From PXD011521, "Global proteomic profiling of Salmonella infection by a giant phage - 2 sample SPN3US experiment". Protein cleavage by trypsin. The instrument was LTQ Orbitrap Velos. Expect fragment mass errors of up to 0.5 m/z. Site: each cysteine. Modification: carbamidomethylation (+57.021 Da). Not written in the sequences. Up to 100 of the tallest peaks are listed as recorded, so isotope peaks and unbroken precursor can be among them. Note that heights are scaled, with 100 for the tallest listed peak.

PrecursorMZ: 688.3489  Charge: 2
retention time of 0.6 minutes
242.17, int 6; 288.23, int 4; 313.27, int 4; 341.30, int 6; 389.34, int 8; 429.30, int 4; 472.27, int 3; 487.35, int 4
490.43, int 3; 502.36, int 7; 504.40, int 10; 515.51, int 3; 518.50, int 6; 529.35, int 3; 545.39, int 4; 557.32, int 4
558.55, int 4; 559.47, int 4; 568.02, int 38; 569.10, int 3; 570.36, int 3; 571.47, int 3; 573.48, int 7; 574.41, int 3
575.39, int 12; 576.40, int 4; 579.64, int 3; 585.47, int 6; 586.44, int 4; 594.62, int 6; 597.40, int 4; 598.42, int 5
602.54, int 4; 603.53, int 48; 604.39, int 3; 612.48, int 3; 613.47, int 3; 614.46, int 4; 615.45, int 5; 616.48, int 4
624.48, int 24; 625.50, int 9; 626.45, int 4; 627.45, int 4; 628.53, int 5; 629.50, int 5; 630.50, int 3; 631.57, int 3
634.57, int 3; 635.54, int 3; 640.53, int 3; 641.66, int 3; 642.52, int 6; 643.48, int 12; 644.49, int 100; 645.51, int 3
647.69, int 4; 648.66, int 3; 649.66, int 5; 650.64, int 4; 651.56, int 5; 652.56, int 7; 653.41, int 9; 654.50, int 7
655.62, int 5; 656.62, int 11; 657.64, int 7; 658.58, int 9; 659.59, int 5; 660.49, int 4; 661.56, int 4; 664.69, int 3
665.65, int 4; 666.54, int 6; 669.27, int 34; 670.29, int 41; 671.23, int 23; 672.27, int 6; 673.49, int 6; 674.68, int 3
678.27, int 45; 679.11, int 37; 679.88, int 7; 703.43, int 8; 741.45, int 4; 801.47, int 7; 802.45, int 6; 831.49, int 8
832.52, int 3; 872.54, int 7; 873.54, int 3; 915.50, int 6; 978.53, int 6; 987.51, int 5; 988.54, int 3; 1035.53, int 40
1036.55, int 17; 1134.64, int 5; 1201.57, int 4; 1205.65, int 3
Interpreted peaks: 288.23 (y2 +LR) | 389.34 (y3 +T) | 504.40 (y4 +D) | 575.39 (y5 +A) | 703.43 (y6 +Q) | 831.49 (y7 +Q) | 978.53 (y8 +M[+15.9949]) | 1035.53 (y9 +G) | 1134.64 (y10 +V) | 568.02 (y10^2) | 1205.65 (y11 +A) | 603.53 (y11^2) | 242.17 (b3 +AVA) | 341.30 (b4 +V) | 545.39 (b6 +GM[+15.9949]) | 673.49 (b7 +Q) | 801.47 (b8 +Q) | 872.54 (b9 +A) | 987.51 (b10 +D) | 1201.57 (b12 +TL) | 487.35 (y4-NH3) | 557.32 (y5-H2O) | 313.27 (a4) | 576.40 (y5 iso1) | 674.68 (b7 iso1) | 832.52 (y7 iso1) | 873.54 (b9 iso1) | 988.54 (b10 iso1) | 1036.55 (y9 iso1)
Assignment: AVAVGM[+15.9949]QQADTLR, probability 0.99
PTMs: oxidation on M6
Formula: C56H98N18O20S
Theoretical neutral mass: 1374.6925 Da
Error: -6.8 ppm
Explained intensity: 31%
Order not shown by the fragments: A1-V2